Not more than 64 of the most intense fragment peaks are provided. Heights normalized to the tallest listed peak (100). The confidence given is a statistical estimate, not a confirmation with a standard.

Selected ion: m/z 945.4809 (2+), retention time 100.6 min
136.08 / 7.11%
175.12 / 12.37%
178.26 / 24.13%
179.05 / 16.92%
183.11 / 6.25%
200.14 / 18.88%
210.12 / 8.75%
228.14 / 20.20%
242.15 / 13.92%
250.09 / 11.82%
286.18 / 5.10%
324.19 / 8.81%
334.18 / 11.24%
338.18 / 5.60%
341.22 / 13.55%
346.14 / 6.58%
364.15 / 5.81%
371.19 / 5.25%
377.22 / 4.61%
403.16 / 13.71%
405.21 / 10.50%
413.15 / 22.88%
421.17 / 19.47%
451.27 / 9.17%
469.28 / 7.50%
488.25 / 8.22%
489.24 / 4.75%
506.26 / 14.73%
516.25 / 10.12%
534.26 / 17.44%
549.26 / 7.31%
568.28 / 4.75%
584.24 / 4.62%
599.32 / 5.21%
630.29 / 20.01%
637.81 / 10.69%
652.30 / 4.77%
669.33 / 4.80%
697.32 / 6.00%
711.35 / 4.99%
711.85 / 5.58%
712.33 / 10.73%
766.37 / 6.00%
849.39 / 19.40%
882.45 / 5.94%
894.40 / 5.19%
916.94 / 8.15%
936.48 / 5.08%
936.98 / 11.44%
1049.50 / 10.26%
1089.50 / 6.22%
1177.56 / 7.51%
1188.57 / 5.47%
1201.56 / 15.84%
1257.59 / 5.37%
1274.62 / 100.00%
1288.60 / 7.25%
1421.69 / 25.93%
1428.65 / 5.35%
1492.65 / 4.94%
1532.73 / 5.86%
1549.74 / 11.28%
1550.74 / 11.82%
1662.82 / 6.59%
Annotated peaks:
175.12: y(1)
549.26: y(5)
712.33: y(6)
849.39: y(7)
1049.50: y(9)
1177.56: y(10)
1274.62: y(11)
637.81: y(11)++
1421.69: y(12)
711.35: y(12)++
1549.74: y(13)
1662.82: y(14)
228.14: b(2)
341.22: b(3)
469.28: b(4)
516.25: y(9)-H2O++
1257.59: y(11)-NH3
1532.73: y(13)-NH3
766.37: y(13)-H2O++
210.12: b(2)-H2O
324.19: b(3)-NH3
451.27: b(4)-H2O
599.32: b(5)-NH3
200.14: a(2)
936.48: precursor-H2O++
936.98: precursor-NH3++
242.15: IQ internal
338.18: SIH internal
136.08: imm Y
711.85: y(12)++ M+1
1550.74: y(13) M+1
Proposed peptide: QVIQFPQSIHYSSAER
How sure: near certain
Modified residues: none; Chemical formula: C84H128N24O26; Precursor error: +2.2 ppm; Bonds covered: 10 of 15; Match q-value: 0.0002; Source protein: Exopolysaccharide polymerization protein (pssK, Q2K5A5); Location: 116-131; Taxon: Rhizobium etli; Stretches of unproven order: Q1-V2, S8-I9, S12-E15

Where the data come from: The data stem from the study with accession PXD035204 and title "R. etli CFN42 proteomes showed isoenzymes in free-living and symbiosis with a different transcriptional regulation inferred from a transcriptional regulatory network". Organism(s): Rhizobium etli CFN 42. The proteins underwent trypsin digestion. Setup: LTQ, HCD.